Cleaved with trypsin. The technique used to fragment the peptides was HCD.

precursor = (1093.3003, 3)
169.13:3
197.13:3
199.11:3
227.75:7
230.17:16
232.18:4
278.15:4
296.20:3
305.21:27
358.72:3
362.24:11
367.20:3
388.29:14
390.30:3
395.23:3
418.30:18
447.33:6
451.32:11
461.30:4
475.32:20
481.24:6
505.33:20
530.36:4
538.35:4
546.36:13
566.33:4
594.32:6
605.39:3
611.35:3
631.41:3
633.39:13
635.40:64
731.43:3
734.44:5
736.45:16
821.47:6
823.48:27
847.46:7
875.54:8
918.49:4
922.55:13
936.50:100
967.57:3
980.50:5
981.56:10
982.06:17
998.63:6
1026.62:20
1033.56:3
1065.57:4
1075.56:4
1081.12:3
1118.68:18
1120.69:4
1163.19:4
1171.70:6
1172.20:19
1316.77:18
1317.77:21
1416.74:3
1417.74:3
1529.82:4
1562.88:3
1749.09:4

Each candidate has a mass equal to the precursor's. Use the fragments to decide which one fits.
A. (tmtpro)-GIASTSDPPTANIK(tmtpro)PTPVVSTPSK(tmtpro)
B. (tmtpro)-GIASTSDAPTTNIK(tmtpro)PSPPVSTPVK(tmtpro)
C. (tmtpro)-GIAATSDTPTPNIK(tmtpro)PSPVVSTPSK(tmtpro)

Choice A, (tmtpro)-GIASTSDPPTANIK(tmtpro)PTPVVSTPSK(tmtpro). Matched b and y ions stand at 21 for A, 9 for B and 10 for C.

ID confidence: firm, 99%
Assignments:
169.13 internal PV-CO
197.13 internal PV
199.11 internal PT
296.20 internal PVV
305.21 tag ion
362.24 b1
367.20 internal PPTA
395.23 internal PTPV
447.33 a2
451.32 y1
475.32 b2
481.24 internal PPTAN
530.36 internal K(tmtpro)P
538.35 y2
546.36 b3
594.32 internal PPTANI
605.39 a4
631.41 internal K(tmtpro)PT
633.39 b4
635.40 y3
734.44 b5
736.45 y4
821.47 b6
823.48 y5
918.49 b7-H2O
922.55 y6
936.50 b7
981.56 b14²⁺
982.06 b14²⁺ iso1
1033.56 b8
1118.68 y8
1163.19 y17-NH3²⁺
1171.70 y17²⁺
1316.77 y10
1317.77 y10 iso1
1416.74 b12
1417.74 b12 iso1
1529.82 b13
1749.09 y11